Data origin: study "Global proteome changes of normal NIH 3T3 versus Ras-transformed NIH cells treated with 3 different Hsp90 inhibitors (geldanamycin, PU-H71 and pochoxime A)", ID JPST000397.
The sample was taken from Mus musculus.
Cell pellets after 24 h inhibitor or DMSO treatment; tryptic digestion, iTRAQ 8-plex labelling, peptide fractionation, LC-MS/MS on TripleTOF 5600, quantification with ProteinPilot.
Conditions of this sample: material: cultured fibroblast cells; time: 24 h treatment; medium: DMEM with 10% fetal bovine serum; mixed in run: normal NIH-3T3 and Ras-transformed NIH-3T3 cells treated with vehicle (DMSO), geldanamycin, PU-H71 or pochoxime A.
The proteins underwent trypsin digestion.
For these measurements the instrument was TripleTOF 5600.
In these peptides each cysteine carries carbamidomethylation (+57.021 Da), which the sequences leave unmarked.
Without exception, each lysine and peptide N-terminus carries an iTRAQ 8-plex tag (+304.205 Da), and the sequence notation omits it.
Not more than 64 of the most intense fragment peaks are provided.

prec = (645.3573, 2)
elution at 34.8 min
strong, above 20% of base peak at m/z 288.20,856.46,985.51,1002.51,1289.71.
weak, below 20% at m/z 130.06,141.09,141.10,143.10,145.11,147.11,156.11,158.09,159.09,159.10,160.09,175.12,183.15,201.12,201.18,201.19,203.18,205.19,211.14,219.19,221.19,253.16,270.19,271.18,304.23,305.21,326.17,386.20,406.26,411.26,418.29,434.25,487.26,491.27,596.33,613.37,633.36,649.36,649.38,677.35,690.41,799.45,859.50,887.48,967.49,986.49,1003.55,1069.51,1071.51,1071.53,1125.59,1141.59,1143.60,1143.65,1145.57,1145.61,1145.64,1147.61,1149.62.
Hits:
1) EGWPLDIR (prob. 0.99)
Precursor mass error: -6.3 ppm
Cleavages seen: 6 of 7
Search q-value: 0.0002
Protein: Aconitate hydratase, mitochondrial (Aco2, Q99KI0)
Location: 371-378
Order not fixed by the main ion series: P4-L5
Fragment matches: {"158.09": "y1-17", "159.09": "imm(W)", "175.12": "y1", "270.19": "y2-18", "271.18": "y2-17", "288.20": "y2", "305.21": "cleaved tag", "326.17": "int PLD", "386.20": "y3-17", "406.26": "a1", "434.25": "b1", "491.27": "b2", "596.33": "y5-17", "613.37": "y5", "649.36": "a3", "677.35": "b3", "799.45": "y6", "856.46": "y7", "887.48": "b5", "1002.51": "b6", "1289.71": "p"}